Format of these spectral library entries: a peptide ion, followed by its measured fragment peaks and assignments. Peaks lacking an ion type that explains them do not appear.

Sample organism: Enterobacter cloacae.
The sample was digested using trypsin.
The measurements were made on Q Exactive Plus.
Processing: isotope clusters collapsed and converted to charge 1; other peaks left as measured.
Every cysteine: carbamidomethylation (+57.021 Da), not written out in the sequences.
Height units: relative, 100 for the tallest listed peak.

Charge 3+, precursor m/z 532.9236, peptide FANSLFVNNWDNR
	120.081: 100 (imm. F)
	289.163: 44 (y2)
	818.355: 34 (y6)
	404.190: 24 (y3)
	704.311: 21 (y5)
	801.330: 19 (y6-NH3)
	159.092: 19 (imm. W)
	191.118: 17 (a2)
	158.093: 15 (y1-NH3)
	333.156: 11 (b3)
	175.120: 11 (y1)
	219.114: 10 (b2)
	186.088: 10 (int. AN)
	315.168: 8 (int. NSL)
	917.429: 7 (y7)
	900.397: 7 (y7-NH3)
	202.083: 6 (int. NS)
	272.135: 6 (y2-NH3)
	1047.467: 6 (y8-NH3)
	687.289: 6 (y5-NH3)
	516.250: 5 (b5-NH3)
How sure: 99%

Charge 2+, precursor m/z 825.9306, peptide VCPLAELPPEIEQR
	868.455: 100 (y7)
	1391.757: 31 (y12)
	1181.618: 22 (y10)
	1110.579: 18 (y9)
	411.225: 15 (int. PLAE)
	981.540: 14 (y8)
	260.107: 11 (b2)
	524.310: 11 (int. PLAEL)
	183.150: 8 (int. PL-CO)
	282.182: 7 (int. PLA)
	211.144: 7 (int. PL)
	175.120: 5 (y1)
	670.325: 4 (b6)
	771.404: 4 (y6)
	303.178: 4 (y2)
	371.175: 4 (int. CPL)
	851.434: 3 (y7-NH3)
	232.112: 3 (a2)
	783.409: 3 (b7)
	541.282: 3 (b5)
	545.306: 2 (y4)
	434.730: 2 (y7++)
	314.170: 2 (int. LAE)
How sure: 99%

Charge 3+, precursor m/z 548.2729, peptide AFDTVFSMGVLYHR
	120.081: 100 (imm. F)
	191.118: 63 (a2)
	962.489: 62 (y8)
	1109.560: 56 (y9)
	744.418: 53 (y6)
	588.328: 30 (y4)
	875.457: 27 (y7)
	298.141: 21 (int. DTV-H2O)
	475.243: 21 (y3)
	175.119: 20 (y1)
	219.114: 15 (b2)
	173.129: 12 (int. TV-CO)
	217.082: 10 (int. DT)
	263.104: 9 (int. FD)
	312.179: 7 (y2)
	235.108: 7 (int. FS)
	201.124: 7 (int. TV)
	316.150: 6 (int. DTV)
	199.072: 6 (int. DT-H2O)
	136.076: 5 (imm. Y)
	189.087: 5 (int. DT-CO)
How sure: 99%